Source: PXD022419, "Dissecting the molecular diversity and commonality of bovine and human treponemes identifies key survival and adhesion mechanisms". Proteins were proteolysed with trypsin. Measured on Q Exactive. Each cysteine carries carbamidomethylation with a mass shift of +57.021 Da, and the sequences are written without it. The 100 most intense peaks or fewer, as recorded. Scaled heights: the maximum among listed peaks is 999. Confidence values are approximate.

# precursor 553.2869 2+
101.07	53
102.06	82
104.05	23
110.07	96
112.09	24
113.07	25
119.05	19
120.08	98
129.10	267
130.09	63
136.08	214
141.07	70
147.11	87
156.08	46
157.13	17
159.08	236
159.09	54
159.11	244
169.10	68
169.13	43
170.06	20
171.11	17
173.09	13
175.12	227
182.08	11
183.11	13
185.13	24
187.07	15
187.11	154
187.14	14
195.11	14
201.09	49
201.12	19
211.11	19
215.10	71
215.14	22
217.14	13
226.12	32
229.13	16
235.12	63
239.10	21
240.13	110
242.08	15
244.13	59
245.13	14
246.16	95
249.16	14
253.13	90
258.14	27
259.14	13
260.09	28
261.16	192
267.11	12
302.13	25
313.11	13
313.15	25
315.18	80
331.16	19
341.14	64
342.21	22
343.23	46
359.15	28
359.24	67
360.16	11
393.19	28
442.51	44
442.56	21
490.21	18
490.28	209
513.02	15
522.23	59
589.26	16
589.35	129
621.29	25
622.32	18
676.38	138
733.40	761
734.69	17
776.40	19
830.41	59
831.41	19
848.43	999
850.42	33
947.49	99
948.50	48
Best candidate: ASVDGSVMIAR
Match confidence: 0.99
Formula: C45H80N14O16S
Calculated mass: 1104.5597 Da
Precursor mass error: -0.4 ppm
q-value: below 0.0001
Residues whose order the peaks leave open: A1-S2
Fragment assignments:
y1: 175.12
y2: 246.16
y3: 359.24
y4: 490.28
y5: 589.35
y6: 676.38
y7: 733.40
y8: 848.43
y9: 947.49
b2: 159.08
b3: 258.14
y2-NH3: 229.13
y3-NH3: 342.21
y8-H2O: 830.41
b2-H2O: 141.07
b3-H2O: 240.13
int. IA-CO: 157.13
int. SV-CO: 159.11
int. SV-H2O: 169.10
int. IA: 185.13
int. SV: 187.11
int. VD: 215.10
int. MI-CO: 217.14
int. GSV-H2O: 226.12
int. DGS-H2O: 242.08
int. GSV: 244.13
int. MI: 245.13
int. DGS: 260.09
int. SVD: 302.13
int. SVDG: 359.15
imm(M): 104.05
imm(R-NH3): 112.09
int. SVDG iso1: 360.16
y8-H2O iso1: 831.41